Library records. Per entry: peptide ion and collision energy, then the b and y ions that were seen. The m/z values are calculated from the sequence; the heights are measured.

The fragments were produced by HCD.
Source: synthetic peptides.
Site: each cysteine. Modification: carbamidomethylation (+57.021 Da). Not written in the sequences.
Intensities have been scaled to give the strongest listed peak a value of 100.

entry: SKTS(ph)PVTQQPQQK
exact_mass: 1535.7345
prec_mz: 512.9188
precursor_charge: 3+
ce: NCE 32
peak_list:
- [147.113, 9.0, "y(1)"]
- [216.134, 7.0, "b(2)"]
- [250.645, 10.0, "y(4)++"]
- [275.171, 16.0, "y(2)"]
- [291.120, 8.0, "b(5)++"]
- [391.178, 3.0, "b(7)++"]
- [403.230, 4.0, "y(3)"]
- [484.180, 31.0, "b(4)"]
- [500.283, 100.0, "y(4)"]
- [581.233, 4.0, "b(5)"]
- [628.341, 12.0, "y(5)"]
- [680.302, 7.0, "b(6)"]
- [756.400, 14.0, "y(6)"]
- [857.448, 29.0, "y(7)"]
- [909.408, 3.0, "b(8)"]
- [1037.466, 2.0, "b(9)"]

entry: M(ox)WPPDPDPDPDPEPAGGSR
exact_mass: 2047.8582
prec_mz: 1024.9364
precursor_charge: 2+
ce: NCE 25
peak_list:
- [334.122, 4.0, "b(2)"]
- [431.175, 3.0, "b(3)"]
- [544.284, 3.0, "y(6)"]
- [643.254, 6.0, "b(5)"]
- [770.379, 16.0, "y(8)"]
- [809.853, 1.0, "y(16)++"]
- [855.334, 2.0, "b(7)"]
- [858.379, 100.0, "y(17)++"]
- [982.459, 14.0, "y(10)"]
- [1067.414, 1.0, "b(9)"]
- [1194.539, 14.0, "y(12)"]
- [1279.494, 1.0, "b(11)"]
- [1406.618, 14.0, "y(14)"]
- [1521.645, 1.0, "y(15)"]
- [1618.698, 4.0, "y(16)"]
- [1715.751, 4.0, "y(17)"]

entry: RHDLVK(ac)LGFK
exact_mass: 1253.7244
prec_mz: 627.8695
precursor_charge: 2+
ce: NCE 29
peak_list:
- [147.113, 82.0, "y(1)"]
- [294.181, 50.0, "y(2)"]
- [351.203, 78.0, "y(3)"]
- [396.230, 73.0, "b(6)++"]
- [409.194, 59.0, "b(3)"]
- [452.772, 12.0, "b(7)++"]
- [464.287, 43.0, "y(4)"]
- [481.289, 77.0, "y(8)++"]
- [522.278, 14.0, "b(4)"]
- [549.819, 11.0, "y(9)++"]
- [554.817, 13.0, "b(9)++"]
- [621.347, 42.0, "b(5)"]
- [634.392, 31.0, "y(5)"]
- [791.452, 64.0, "b(6)"]
- [846.545, 35.0, "y(7)"]
- [904.536, 57.0, "b(7)"]
- [961.558, 100.0, "b(8)"]
- [1098.631, 28.0, "y(9)"]
- [1108.626, 67.0, "b(9)"]

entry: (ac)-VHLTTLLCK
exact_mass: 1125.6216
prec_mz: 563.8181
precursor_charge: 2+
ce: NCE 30
peak_list:
- [147.113, 12.0, "y(1)"]
- [279.145, 61.0, "b(2)"]
- [307.143, 33.0, "y(2)"]
- [392.229, 20.0, "b(3)"]
- [420.228, 11.0, "y(3)"]
- [493.277, 100.0, "b(4)"]
- [533.312, 5.0, "y(4)"]
- [594.325, 6.0, "b(5)"]
- [634.359, 9.0, "y(5)"]
- [707.409, 6.0, "b(6)"]
- [735.407, 42.0, "y(6)"]
- [820.493, 6.0, "b(7)"]
- [848.491, 36.0, "y(7)"]
- [980.523, 2.0, "b(8)"]
- [985.550, 3.0, "y(8)"]

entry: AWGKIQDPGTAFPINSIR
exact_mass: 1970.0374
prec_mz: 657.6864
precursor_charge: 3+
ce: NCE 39
peak_list:
- [175.119, 37.0, "y(1)"]
- [258.124, 14.0, "b(2)"]
- [288.203, 6.0, "y(2)"]
- [350.211, 16.0, "y(6)++"]
- [375.235, 5.0, "y(3)"]
- [443.240, 3.0, "b(4)"]
- [489.278, 23.0, "y(4)"]
- [556.324, 9.0, "b(5)"]
- [602.362, 19.0, "y(5)"]
- [684.383, 4.0, "b(6)"]
- [699.415, 100.0, "y(6)"]
- [799.410, 16.0, "b(7)"]
- [846.483, 21.0, "y(7)"]
- [917.520, 12.0, "y(8)"]
- [953.484, 5.0, "b(9)"]
- [1018.568, 5.0, "y(9)"]
- [1075.589, 3.0, "y(10)"]
- [1125.569, 4.0, "b(11)"]
- [1172.642, 5.0, "y(11)"]

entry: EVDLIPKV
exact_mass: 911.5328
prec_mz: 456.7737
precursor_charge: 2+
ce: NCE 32
peak_list:
- [118.086, 2.0, "y(1)"]
- [229.118, 11.0, "b(2)"]
- [246.181, 17.0, "y(2)"]
- [343.234, 100.0, "y(3)"]
- [344.145, 5.0, "b(3)"]
- [456.318, 25.0, "y(4)"]
- [569.402, 3.0, "y(5)"]
- [684.429, 11.0, "y(6)"]

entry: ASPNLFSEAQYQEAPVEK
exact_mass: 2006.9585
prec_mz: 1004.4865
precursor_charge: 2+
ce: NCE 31
peak_list:
- [147.113, 7.0, "y(1)"]
- [159.076, 1.0, "b(2)"]
- [276.155, 17.0, "y(2)"]
- [370.172, 8.0, "b(4)"]
- [375.224, 4.0, "y(3)"]
- [472.277, 100.0, "y(4)"]
- [483.256, 17.0, "b(5)"]
- [543.314, 38.0, "y(5)"]
- [630.325, 6.0, "b(6)"]
- [646.312, 3.0, "y(11)++"]
- [672.356, 15.0, "y(6)"]
- [800.415, 12.0, "y(7)"]
- [846.399, 3.0, "b(8)"]
- [917.436, 6.0, "b(9)"]
- [925.452, 6.0, "y(16)++"]
- [963.478, 23.0, "y(8)"]
- [1091.537, 11.0, "y(9)"]
- [1162.574, 21.0, "y(10)"]
- [1291.616, 13.0, "y(11)"]
- [1378.649, 38.0, "y(12)"]
- [1525.717, 29.0, "y(13)"]
- [1638.801, 4.0, "y(14)"]
- [1752.844, 4.0, "y(15)"]

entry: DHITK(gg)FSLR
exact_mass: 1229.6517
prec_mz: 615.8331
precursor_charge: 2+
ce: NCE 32
peak_list:
- [175.119, 8.0, "y(1)"]
- [253.093, 100.0, "b(2)"]
- [288.203, 3.0, "y(2)"]
- [366.177, 29.0, "b(3)"]
- [375.235, 5.0, "y(3)"]
- [467.225, 4.0, "b(4)"]
- [522.303, 10.0, "y(4)"]
- [558.320, 17.0, "y(8)++"]
- [709.363, 2.0, "b(5)"]
- [764.441, 15.0, "y(5)"]
- [856.431, 3.0, "b(6)"]
- [865.489, 90.0, "y(6)"]
- [978.573, 65.0, "y(7)"]